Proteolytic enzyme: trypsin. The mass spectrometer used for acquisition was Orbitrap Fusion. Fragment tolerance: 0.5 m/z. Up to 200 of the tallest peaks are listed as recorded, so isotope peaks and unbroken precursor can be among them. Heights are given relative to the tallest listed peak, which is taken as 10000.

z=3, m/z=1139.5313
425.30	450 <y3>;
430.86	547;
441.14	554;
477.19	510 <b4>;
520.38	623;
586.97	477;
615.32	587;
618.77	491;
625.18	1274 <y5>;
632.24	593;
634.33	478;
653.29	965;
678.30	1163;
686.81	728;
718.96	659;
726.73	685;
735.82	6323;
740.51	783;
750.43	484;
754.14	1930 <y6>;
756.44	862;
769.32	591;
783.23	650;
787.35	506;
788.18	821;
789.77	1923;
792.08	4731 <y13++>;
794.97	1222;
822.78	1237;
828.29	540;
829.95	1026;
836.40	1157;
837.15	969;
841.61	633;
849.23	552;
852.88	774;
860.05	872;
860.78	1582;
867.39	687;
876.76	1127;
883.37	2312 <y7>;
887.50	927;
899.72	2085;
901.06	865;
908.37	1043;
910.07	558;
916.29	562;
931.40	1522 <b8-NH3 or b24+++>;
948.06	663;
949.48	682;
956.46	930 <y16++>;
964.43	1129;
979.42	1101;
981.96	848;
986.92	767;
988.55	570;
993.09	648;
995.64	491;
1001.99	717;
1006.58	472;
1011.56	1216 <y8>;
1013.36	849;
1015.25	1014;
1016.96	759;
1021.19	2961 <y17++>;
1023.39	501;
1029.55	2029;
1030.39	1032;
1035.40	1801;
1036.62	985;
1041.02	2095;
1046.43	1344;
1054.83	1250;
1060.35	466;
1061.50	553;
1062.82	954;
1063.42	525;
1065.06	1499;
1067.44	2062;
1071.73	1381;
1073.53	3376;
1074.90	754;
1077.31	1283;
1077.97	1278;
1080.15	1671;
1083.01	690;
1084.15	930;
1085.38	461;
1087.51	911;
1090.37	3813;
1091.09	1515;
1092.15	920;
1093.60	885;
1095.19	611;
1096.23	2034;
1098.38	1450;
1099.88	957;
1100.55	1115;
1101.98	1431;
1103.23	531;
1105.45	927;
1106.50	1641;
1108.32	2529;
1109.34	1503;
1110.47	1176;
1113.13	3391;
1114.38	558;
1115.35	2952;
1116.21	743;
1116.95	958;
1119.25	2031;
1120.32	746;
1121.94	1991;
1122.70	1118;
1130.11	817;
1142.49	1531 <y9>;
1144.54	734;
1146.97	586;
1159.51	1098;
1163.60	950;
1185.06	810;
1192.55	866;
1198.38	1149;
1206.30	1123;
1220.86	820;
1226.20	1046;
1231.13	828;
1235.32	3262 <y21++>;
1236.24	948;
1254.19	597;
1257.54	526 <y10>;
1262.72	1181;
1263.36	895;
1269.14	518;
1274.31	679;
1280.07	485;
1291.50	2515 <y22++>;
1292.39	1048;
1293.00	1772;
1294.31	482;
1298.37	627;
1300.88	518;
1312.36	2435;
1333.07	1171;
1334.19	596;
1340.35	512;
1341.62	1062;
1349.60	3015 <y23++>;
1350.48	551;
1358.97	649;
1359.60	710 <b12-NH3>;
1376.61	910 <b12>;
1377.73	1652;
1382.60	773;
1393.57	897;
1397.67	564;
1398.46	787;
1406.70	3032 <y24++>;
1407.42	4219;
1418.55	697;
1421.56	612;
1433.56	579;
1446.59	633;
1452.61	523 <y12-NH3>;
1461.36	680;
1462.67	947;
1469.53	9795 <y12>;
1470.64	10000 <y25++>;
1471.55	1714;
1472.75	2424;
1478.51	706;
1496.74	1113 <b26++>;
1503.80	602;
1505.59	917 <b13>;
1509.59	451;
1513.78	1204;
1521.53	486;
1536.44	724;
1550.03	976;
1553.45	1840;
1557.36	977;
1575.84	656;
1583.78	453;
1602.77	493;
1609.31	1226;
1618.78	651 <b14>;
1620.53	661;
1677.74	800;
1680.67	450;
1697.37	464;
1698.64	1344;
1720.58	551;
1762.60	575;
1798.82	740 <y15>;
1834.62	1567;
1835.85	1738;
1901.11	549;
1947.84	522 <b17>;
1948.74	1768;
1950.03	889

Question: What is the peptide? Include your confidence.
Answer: AEIYKDDLGEEIEITDIPDDMKEEAESYR
Assignment confidence: near certain, 99%

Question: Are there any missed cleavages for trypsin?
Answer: After K5 and K22; 2 in total.

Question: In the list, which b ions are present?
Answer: b4, b12, b13, b14, b17 and b26.

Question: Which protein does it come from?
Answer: Elongation factor G (fusA_2, A0A6N2Z4C4), residues 183 to 211 (shared; other genes: 1).

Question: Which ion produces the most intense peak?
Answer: At m/z 1470.64: y25++, corresponding to the last 25 residues (KDDLGEEIEITDIPDDMKEEAESYR), charge 2+.